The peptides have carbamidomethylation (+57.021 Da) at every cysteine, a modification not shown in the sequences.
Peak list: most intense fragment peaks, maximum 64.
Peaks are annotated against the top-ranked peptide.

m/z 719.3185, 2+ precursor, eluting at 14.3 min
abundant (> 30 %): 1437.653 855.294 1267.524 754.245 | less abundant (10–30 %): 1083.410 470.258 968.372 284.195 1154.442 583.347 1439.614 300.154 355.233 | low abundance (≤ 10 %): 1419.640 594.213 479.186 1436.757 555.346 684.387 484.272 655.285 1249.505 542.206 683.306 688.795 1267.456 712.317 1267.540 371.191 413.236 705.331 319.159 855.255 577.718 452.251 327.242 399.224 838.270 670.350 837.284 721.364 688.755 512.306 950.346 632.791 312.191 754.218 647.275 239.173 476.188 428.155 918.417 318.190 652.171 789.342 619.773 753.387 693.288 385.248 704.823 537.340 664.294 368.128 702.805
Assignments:
y3 +DGK	319.159
y4 +C	479.186
y5 +D	594.213
y6 +C	754.245
y7 +T	855.294
y7^2	428.155
y8 +I	968.372
y9 +D	1083.410
y9^2	542.206
y10 +A	1154.442
y10^2	577.718
y11 +L	1267.524
b3 +AVL	284.195
b4 +A	355.233
b5 +D	470.258
b6 +I	583.347
b7 +T	684.387
y7-18	837.284
y7-17	838.270
y11-18	1249.505
b5-18	452.251
a6	555.346
LAD internal	300.154
VLAD internal	399.224
LADI internal	413.236
Leading candidate: AVLADITCDCDGK
P(correct): 0.99
Elemental formula: C57H96N16O23S2; Precursor mass error: -3.6 ppm; Bonds covered: 9 of 12; From protein: Biosynthetic arginine decarboxylase (speA, B2UM33); Location: 505-517; Neutral mass: 1436.622 Da; Stretches of unproven order: A1-V2, D11-K13

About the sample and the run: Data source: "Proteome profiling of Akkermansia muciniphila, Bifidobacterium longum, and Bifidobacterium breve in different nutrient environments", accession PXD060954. The sample under study is from Akkermansia muciniphila ATCC BAA-835. Conditions of this sample: strain: ATCC BAA-835; treatment: monoculture; medium: BHI base medium; material: cell pellet; time: 24 h. Proteins were proteolysed with trypsin. The data come from timsTOF Pro.